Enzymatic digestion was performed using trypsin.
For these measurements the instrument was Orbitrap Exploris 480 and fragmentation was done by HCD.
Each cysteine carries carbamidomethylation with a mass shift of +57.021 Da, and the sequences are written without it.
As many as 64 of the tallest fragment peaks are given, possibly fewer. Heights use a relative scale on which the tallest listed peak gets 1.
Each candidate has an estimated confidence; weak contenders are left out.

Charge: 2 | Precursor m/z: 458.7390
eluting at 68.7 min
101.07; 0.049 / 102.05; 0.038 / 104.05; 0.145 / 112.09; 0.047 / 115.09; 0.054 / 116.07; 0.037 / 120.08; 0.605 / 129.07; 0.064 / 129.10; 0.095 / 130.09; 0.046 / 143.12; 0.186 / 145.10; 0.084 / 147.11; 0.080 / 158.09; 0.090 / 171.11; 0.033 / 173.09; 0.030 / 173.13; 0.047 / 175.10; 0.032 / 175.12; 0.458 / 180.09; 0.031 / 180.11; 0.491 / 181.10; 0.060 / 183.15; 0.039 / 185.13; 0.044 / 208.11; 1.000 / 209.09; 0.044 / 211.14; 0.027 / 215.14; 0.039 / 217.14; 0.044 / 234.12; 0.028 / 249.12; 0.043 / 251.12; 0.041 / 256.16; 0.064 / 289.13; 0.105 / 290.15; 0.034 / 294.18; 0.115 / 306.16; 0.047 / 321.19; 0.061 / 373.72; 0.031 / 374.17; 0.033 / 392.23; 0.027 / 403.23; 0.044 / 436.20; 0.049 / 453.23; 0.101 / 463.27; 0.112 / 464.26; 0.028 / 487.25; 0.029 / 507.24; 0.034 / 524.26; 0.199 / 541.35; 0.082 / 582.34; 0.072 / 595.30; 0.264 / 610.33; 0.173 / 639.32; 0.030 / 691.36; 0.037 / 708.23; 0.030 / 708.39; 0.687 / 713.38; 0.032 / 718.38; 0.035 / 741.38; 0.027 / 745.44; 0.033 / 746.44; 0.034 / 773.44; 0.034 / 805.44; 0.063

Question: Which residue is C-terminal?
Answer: That is arginine (R).

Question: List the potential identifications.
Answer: (pyro)-QPLAAFMR (confidence 99%)

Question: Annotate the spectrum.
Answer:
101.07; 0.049 immonium Q / 102.05; 0.038 unassigned / 104.05; 0.145 immonium M / 112.09; 0.047 immonium R-NH3 / 115.09; 0.054 unassigned / 116.07; 0.037 unassigned / 120.08; 0.605 immonium F / 129.07; 0.064 unassigned / 129.10; 0.095 unassigned / 130.09; 0.046 unassigned / 143.12; 0.186 unassigned / 145.10; 0.084 unassigned / 147.11; 0.080 unassigned / 158.09; 0.090 y(1)-NH3 / 171.11; 0.033 unassigned / 173.09; 0.030 unassigned / 173.13; 0.047 unassigned / 175.10; 0.032 unassigned / 175.12; 0.458 y(1) / 180.09; 0.031 unassigned / 180.11; 0.491 unassigned / 181.10; 0.060 a(2) / 183.15; 0.039 internal-PL-CO / 185.13; 0.044 internal-LA / 208.11; 1.000 unassigned / 209.09; 0.044 b(2) / 211.14; 0.027 internal-PL / 215.14; 0.039 unassigned / 217.14; 0.044 unassigned / 234.12; 0.028 unassigned / 249.12; 0.043 unassigned / 251.12; 0.041 unassigned / 256.16; 0.064 internal-LAA / 289.13; 0.105 y(2)-NH3 / 290.15; 0.034 internal-AAF / 294.18; 0.115 a(3) / 306.16; 0.047 y(2) / 321.19; 0.061 unassigned / 373.72; 0.031 unassigned / 374.17; 0.033 unassigned / 392.23; 0.027 unassigned / 403.23; 0.044 unassigned / 436.20; 0.049 y(3)-NH3 / 453.23; 0.101 y(3) / 463.27; 0.112 unassigned / 464.26; 0.028 unassigned / 487.25; 0.029 unassigned / 507.24; 0.034 y(4)-NH3 / 524.26; 0.199 y(4) / 541.35; 0.082 unassigned / 582.34; 0.072 unassigned / 595.30; 0.264 y(5) / 610.33; 0.173 unassigned / 639.32; 0.030 unassigned / 691.36; 0.037 y(6)-NH3 / 708.23; 0.030 unassigned / 708.39; 0.687 y(6) / 713.38; 0.032 unassigned / 718.38; 0.035 unassigned / 741.38; 0.027 unassigned / 745.44; 0.033 unassigned / 746.44; 0.034 unassigned / 773.44; 0.034 unassigned / 805.44; 0.063 y(7)

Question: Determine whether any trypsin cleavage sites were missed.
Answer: No site was missed.